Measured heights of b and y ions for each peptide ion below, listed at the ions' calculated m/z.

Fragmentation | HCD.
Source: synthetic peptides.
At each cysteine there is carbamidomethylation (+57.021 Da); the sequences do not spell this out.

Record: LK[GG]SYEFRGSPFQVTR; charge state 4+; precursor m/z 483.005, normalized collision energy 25
175.119 <5> <y1>
188.121 <1> <y3++>
252.150 <2> <y4++>
276.167 <15> <y2>
356.229 <2> <b2>
368.187 <1> <b5++>
375.235 <46> <y3>
394.868 <6> <b9+++>
443.261 <1> <b3>
503.294 <39> <y4>
548.283 <1> <b8++>
591.799 <100> <b9++>
640.325 <13> <b10++>
650.362 <2> <y5>
662.344 <1> <y11++>
713.859 <27> <b11++>
735.367 <2> <b5>
777.889 <5> <b12++>

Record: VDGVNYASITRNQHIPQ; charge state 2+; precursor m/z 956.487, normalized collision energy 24
147.076 <5> <y1>
244.129 <73> <y2>
272.124 <1> <b3>
357.213 <4> <y3>
494.272 <2> <y4>
648.299 <1> <b6>
709.855 <2> <b13++>
719.336 <1> <b7>
771.395 <3> <y13++>
778.384 <56> <b14++>
820.929 <14> <y14++>
834.926 <100> <b15++>
849.440 <13> <y15++>
883.453 <6> <b16++>
892.475 <2> <y7>
993.522 <2> <y8>
1176.601 <2> <b11>
1193.639 <4> <y10>
1264.676 <3> <y11>
1418.702 <5> <b13>
1555.761 <6> <b14>
1640.850 <4> <y14>
1668.845 <42> <b15>

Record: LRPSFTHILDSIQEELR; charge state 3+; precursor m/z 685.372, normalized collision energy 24
420.230 <100> <b7++>
476.772 <86> <b8++>
533.314 <43> <b9++>
590.827 <43> <b10++>
634.343 <29> <b11++>
674.347 <29> <y5>
676.862 <29> <y11++>
839.452 <14> <b7>
874.463 <29> <y7>
989.490 <43> <y8>
1102.574 <57> <y9>

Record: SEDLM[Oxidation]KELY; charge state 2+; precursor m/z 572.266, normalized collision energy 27
182.081 <100> <y1>
217.082 <52> <b2>
295.165 <22> <y2>
332.109 <39> <b3>
360.665 <1> <b6++>
406.715 <3> <y6++>
425.187 <26> <b7++>
445.193 <6> <b4>
464.228 <3> <y7++>
481.729 <5> <b8++>
552.303 <18> <y4>
592.228 <12> <b5>
699.338 <23> <y5>
720.323 <9> <b6>
812.422 <14> <y6>
849.366 <70> <b7>
927.449 <45> <y7>
962.450 <54> <b8>

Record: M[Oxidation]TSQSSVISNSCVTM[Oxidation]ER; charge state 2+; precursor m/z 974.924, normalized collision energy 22
175.119 <5> <y1>
249.090 <12> <b2>
304.162 <9> <y2>
336.122 <2> <b3>
451.197 <9> <y3>
464.181 <11> <b4>
551.213 <12> <b5>
552.245 <29> <y4>
638.245 <5> <b6>
651.313 <7> <y5>
737.313 <20> <b7>
807.367 <4> <y14++>
811.344 <12> <y6>
850.398 <32> <b8>
850.883 <14> <y15++>
898.376 <20> <y7>
937.430 <7> <b9>
1012.419 <21> <y8>
1051.472 <4> <b10>
1099.451 <100> <y9>
1138.505 <4> <b11>
1212.535 <75> <y10>
1311.603 <18> <y11>
1397.604 <9> <b13>
1398.635 <23> <y12>
1485.667 <25> <y13>
1613.726 <7> <y14>